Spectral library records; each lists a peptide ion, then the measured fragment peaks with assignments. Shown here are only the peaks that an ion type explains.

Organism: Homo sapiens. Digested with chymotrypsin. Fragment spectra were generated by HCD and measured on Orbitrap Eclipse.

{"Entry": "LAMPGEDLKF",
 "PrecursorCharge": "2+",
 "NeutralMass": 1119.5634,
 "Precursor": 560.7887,
 "mz_array": [120.081,155.081,157.134,166.086,185.128,187.071,242.186,284.124,294.181,302.100,316.172,357.216,399.152,403.208,407.266,415.180,468.729,512.236,640.330,708.357,787.399,805.409,936.449,1007.486],
 "intensity_array": [0.180,0.030,0.315,0.251,0.704,0.035,0.057,0.093,0.115,0.040,0.031,0.028,0.412,0.219,0.074,0.030,0.069,0.252,0.295,0.113,0.039,1.000,0.174,0.094],
 "ion": ["immonium F","internal PG","a2","y1","b2","internal GE","internal LK","internal PGE","y2","internal GED","b3","internal DLK","internal PGED","y7++","y3","internal GEDL","y8++","internal PGEDL","internal PGEDLK","y6","y7-H2O","y7","y8","y9"]}
Match probability: 99%

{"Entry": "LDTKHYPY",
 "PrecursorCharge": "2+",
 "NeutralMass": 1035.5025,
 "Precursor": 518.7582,
 "mz_array": [136.076,182.081,201.123,229.118,279.134,404.703,429.224,442.196,462.216,530.270,577.308,579.258,595.323,740.373,758.379,808.397,923.423,924.423],
 "intensity_array": [0.317,0.147,0.193,0.133,1.000,0.183,0.049,0.089,0.080,0.178,0.343,0.054,0.087,0.078,0.290,0.076,0.091,0.094],
 "ion": ["immonium Y","y1","a2","b2","y2","y6++","internal KHY","y3","y7++","internal TKHY","b5-H2O","y4","b5","b6-H2O","b6","y6","y7","y7 M+1"]}
Match probability: 99%

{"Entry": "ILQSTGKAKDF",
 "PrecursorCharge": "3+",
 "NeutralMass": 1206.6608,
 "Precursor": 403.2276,
 "mz_array": [120.080,166.086,199.180,227.174,281.114,287.172,315.168,333.183,358.209,385.256,409.210,427.229,480.247,482.252,482.745,608.341,665.363,766.410,835.428,853.442,964.475],
 "intensity_array": [1.000,0.528,0.820,0.173,0.208,0.221,0.147,0.173,0.141,0.124,0.471,0.400,0.448,0.574,0.617,0.224,0.366,0.326,0.163,0.935,0.236],
 "ion": ["immonium F","y1","a2","b2","y2","internal TGK","internal AKD","y6++","internal TGKA","internal GKAK","y3","y8++","y4","y9-H2O++","y9-NH3++","y5","y6","y7","y8-H2O","y8","y9-NH3"]}
Match probability: 99%

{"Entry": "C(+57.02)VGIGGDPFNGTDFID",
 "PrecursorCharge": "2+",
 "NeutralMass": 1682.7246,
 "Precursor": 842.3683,
 "mz_array": [120.081,133.043,232.111,247.129,260.106,317.127,359.171,388.147,402.214,421.174,430.212,632.270,659.281,903.406,1017.446,1273.516,1290.540],
 "intensity_array": [1.000,0.138,0.514,0.345,0.354,0.582,0.221,0.132,0.193,0.198,0.280,0.402,0.447,0.307,0.122,0.117,0.347],
 "ion": ["immonium F","a1","a2","y2","b2","b3","internal PFN","internal NGTD","a4","internal GTDF","b4","internal PFNGTD","b7","b9","b10","b13-NH3","b13"]}
Match probability: 99%